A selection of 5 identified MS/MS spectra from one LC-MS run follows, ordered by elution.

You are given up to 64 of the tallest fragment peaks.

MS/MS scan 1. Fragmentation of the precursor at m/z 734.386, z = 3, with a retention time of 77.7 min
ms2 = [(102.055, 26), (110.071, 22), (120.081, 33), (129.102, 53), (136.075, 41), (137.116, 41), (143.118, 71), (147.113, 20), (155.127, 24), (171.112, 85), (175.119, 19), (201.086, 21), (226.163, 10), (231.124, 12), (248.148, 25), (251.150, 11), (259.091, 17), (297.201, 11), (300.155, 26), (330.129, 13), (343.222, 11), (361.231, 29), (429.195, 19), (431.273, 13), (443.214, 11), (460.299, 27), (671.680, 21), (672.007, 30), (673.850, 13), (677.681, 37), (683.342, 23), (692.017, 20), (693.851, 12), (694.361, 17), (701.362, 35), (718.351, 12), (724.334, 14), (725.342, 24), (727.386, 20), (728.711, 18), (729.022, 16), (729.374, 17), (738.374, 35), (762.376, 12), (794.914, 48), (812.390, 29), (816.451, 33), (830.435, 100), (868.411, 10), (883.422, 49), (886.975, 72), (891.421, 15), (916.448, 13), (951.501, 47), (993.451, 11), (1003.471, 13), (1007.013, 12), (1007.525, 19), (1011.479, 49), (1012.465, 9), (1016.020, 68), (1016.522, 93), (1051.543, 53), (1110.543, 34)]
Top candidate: VAEELALEQAKKESEDQKR (prob. 0.99)
Fragment assignments: 102.055 imm(E), 143.118 a2+, 171.112 b2+, 175.119 y1+, 201.086 int(AE), 259.091 int(EE), 300.155 b3+, 330.129 int(AEE), 429.195 b4+, 431.273 y3+, 443.214 int(AEEL), 673.850 y11++, 677.681 y17+++, 701.362 y18+++, 728.711 parent-NH3+++, 729.374 y12-H2O++, 738.374 y12++, 762.376 y6+, 794.914 y13++, 830.435 y14++, 886.975 y15++, 891.421 y7+, 951.501 y16++, 1007.013 y17-H2O++, 1016.020 y17++, 1016.522 y17++ 13C, 1051.543 y18++

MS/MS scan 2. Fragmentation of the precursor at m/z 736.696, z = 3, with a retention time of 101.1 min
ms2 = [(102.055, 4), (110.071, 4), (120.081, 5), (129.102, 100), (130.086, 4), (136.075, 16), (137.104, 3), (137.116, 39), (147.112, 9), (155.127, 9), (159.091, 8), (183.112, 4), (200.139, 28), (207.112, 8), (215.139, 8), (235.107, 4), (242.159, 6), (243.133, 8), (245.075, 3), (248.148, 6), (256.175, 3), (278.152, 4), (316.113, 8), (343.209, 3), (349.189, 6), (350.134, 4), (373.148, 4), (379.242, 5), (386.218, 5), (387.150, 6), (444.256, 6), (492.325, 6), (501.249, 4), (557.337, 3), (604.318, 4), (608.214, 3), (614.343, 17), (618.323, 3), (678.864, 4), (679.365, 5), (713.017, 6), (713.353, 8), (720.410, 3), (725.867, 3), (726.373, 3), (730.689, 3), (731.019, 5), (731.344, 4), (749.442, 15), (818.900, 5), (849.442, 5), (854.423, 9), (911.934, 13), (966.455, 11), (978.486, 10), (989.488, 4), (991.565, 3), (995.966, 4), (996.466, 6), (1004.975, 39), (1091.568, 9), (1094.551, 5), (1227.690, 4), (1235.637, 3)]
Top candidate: AKWDAWNELKGTSKEDAMK (prob. 0.99)
Fragment assignments: 102.055 imm(E), 129.102 y1-H2O+, 130.086 y1-NH3+, 147.112 y1+, 159.091 imm(W), 183.112 b2-NH3+, 200.139 b2+, 278.152 y2+, 316.113 int(EDA), 349.189 y3+, 373.148 int(WDA), 386.218 b3+, 501.249 b4+, 604.318 y11++, 713.017 y18+++, 713.353 y18+++ 13C, 725.867 y13++, 726.373 y13++ 13C, 730.689 parent-H2O+++, 731.019 parent-NH3+++, 818.900 y14++, 854.423 y15++, 911.934 y16++, 966.455 y9+, 995.966 y17-H2O++, 996.466 y17-NH3++, 1004.975 y17++, 1094.551 y10+

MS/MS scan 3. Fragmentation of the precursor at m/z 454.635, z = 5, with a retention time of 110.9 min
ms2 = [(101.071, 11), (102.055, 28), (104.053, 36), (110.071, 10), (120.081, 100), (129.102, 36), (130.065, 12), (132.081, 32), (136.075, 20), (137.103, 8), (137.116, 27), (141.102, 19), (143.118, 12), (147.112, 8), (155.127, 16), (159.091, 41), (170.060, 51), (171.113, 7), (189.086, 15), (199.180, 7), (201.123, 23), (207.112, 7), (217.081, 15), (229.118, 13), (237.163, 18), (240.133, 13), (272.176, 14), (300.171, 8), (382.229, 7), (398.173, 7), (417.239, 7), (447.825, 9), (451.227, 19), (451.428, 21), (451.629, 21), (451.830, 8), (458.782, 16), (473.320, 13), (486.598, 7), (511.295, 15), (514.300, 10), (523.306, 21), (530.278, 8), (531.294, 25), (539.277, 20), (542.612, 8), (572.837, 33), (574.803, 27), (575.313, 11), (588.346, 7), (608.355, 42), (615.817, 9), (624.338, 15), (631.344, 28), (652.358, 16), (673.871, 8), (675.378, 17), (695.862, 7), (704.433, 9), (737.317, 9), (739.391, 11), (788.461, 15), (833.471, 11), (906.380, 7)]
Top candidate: WLHNEDQMAVEKLSDGIRK (prob. 0.99)
Fragment assignments: 101.071 imm(Q), 102.055 imm(E), 104.053 imm(M), 110.071 imm(H), 129.102 y1-H2O+, 147.112 y1+, 159.091 imm(W), 237.163 y4++, 272.176 a2+, 300.171 b2+, 382.229 y10+++, 398.173 b6++, 451.227 parent-NH3^5, 451.428 parent-NH3^5 13C, 451.629 parent-NH3^5 13C2, 451.830 parent-NH3^5 13C3, 458.782 y8++, 473.320 y4+, 514.300 y9-H2O++, 523.306 y9++, 572.837 y10++, 588.346 y5+, 608.355 y11++, 673.871 y12++, 675.378 y6+, 788.461 y7+, 906.380 b7-NH3+

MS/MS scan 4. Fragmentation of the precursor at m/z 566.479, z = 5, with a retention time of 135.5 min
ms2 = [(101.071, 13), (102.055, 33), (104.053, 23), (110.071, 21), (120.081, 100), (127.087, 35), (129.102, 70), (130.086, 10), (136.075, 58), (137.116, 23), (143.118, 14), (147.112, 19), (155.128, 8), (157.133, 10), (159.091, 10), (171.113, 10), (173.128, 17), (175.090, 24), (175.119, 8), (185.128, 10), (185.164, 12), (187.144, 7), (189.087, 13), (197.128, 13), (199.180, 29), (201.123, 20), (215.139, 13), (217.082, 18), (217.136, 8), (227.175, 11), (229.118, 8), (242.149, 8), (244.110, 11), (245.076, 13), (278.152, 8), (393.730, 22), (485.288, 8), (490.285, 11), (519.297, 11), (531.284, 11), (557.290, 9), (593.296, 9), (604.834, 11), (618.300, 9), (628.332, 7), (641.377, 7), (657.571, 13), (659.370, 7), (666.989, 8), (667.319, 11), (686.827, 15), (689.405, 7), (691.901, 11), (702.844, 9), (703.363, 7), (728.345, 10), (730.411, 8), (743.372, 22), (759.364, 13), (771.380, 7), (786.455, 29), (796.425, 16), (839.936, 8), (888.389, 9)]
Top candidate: AMKLGEEAFFYHSNC[Carbamidomethyl]KEPGIAGLMK (prob. 0.90)
Fragment assignments: 102.055 imm(E), 104.053 imm(M), 110.071 imm(H), 120.081 imm(F), 129.102 y1-H2O+, 130.086 y1-NH3+, 136.075 imm(Y), 147.112 y1+, 175.090 a2+, 242.149 int(GIA), 278.152 y2+, 393.730 y8++, 519.297 y5+, 666.989 y17+++, 667.319 y17+++ 13C, 689.405 y7+, 702.844 y13++, 759.364 b7+, 771.380 y14++, 786.455 y8+

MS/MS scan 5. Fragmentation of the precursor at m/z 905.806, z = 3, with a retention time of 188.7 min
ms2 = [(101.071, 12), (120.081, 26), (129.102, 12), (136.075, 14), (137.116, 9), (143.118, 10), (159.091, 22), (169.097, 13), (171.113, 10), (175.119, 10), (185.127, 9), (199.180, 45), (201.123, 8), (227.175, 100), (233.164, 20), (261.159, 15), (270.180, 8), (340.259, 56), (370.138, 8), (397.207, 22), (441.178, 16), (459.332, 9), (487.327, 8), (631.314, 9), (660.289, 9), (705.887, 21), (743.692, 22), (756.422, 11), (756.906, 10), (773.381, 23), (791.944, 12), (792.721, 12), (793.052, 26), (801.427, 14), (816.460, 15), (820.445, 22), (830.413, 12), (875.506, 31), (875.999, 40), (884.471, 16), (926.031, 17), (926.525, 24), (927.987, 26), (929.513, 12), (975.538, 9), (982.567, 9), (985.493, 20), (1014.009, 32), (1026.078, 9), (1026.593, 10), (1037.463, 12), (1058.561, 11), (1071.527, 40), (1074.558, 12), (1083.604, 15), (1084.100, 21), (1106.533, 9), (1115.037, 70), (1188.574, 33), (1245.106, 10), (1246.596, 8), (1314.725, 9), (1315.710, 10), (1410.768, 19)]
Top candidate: LLLFSDGN[Deamidated]SQGATPAAIEKAVQEAQR (prob. 0.98)
Fragment assignments: 101.071 imm(Q), 120.081 imm(F), 143.118 int(AV-CO), 169.097 int(PA), 171.113 int(AV), 175.119 y1+, 185.127 int(AI), 199.180 a2+, 227.175 b2+, 233.164 int(LF-CO), 261.159 int(LF), 340.259 b3+, 459.332 a4+, 487.327 b4+, 631.314 y5+, 705.887 y13++, 792.721 y23+++, 793.052 y23+++ 13C, 801.427 y7+, 820.445 y16++, 830.413 y24+++, 884.471 y17++, 927.987 y18++, 929.513 y8+, 985.493 y19++, 1014.009 y20++, 1058.561 y9+, 1071.527 y21++, 1106.533 y22-NH3++, 1115.037 y22++, 1188.574 y23++, 1245.106 y24++, 1410.768 y13+

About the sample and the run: Organism: Homo sapiens. Recorded for this sample: material: prostate tissue (FFPE radical prostatectomy); extract: whole cell protein extract, SAX fractionated; method: Super-SILAC spike-in reference, Q Exactive. Proteolysis: trypsin. The fragments were produced by HCD.